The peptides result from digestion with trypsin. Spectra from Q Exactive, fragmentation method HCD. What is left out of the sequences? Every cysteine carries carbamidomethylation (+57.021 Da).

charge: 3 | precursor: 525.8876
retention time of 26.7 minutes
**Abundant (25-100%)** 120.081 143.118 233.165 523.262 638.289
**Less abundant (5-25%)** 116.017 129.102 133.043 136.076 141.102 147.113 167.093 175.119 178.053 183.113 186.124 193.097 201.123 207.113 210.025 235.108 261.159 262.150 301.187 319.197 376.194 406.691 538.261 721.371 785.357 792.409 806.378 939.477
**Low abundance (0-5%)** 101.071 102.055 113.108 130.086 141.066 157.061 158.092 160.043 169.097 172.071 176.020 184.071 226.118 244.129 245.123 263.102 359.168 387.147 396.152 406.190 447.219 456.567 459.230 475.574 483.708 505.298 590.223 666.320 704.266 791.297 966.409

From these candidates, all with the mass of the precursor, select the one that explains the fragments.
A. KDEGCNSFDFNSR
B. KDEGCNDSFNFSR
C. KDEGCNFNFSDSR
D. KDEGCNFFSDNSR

A
Number of matched b and y ions: 11 for A, 6 for B, 5 for C and 6 for D.

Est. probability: 99%
Ions assigned:
120.081: immonium F
638.289: y5
523.262: y4
175.119: y1
376.194: y3
785.357: y6
133.043: immonium C(cam)
235.108: int. SF
262.150: y2
207.113: int. SF-CO
791.297: b7
158.092: y1-NH3
704.266: b6
387.147: b7-H2O^2+
244.129: b2
590.223: b5
359.168: y3-NH3
263.102: int. FD
245.123: y2-NH3
396.152: b7^2+
102.055: immonium E
226.118: b2-H2O
Probable co-eluting peptide: IFATDSVTAK, charge 2, m/z 526.78; its peaks: y1 147.113, b2 261.159, y3 319.197, y5 505.298, y7 721.371, y8 792.409, y9 939.477